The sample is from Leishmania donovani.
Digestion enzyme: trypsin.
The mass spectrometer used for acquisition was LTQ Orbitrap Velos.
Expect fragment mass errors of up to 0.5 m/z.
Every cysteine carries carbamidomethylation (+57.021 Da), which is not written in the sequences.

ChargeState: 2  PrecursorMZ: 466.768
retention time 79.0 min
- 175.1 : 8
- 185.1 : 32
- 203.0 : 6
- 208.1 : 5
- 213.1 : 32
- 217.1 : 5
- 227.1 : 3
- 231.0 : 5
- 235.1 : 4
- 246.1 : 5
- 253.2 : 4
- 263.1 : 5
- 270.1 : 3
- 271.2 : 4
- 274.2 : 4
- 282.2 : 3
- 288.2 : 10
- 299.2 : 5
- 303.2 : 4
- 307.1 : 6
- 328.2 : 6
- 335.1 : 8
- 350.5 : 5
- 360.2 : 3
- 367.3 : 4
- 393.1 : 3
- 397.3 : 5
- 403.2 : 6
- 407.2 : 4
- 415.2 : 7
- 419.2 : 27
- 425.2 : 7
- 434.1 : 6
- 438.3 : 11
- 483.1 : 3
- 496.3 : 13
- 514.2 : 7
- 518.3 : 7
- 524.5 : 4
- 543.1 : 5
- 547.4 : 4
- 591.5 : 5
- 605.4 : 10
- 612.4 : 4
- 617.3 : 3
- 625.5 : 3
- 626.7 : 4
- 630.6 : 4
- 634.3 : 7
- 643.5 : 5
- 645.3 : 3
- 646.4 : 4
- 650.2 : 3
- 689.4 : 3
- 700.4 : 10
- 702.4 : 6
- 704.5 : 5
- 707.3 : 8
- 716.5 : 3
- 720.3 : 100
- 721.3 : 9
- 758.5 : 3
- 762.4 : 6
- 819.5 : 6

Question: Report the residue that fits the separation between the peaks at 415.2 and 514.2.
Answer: Between the peaks lies a gap of 99.0, matching valine (V), for which the residue mass is 99.1.

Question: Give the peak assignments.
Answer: 175.1 -> y1 +R, 288.2 -> y2 +I, 419.2 -> y3 +M, 518.3 -> y4 +V, 605.4 -> y5 +S, 720.3 -> y6 +D, 819.5 -> y7 +V, 213.1 -> b2 +IV, 328.2 -> b3 +D, 415.2 -> b4 +S, 514.2 -> b5 +V, 645.3 -> b6 +M, 758.5 -> b7 +I, 702.4 -> y6-H2O, 397.3 -> b4-H2O, 496.3 -> b5-H2O, 185.1 -> a2, 617.3 -> a6, 721.3 -> y6 M+1

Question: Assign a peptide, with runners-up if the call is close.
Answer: IVDSVMIR
Estimated confidence: firm, 99%

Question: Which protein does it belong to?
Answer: Uncharacterized protein (CGC21_3585, A0A3Q8IDU4), residues 93 to 100; number of other genes with the same peptide: 1.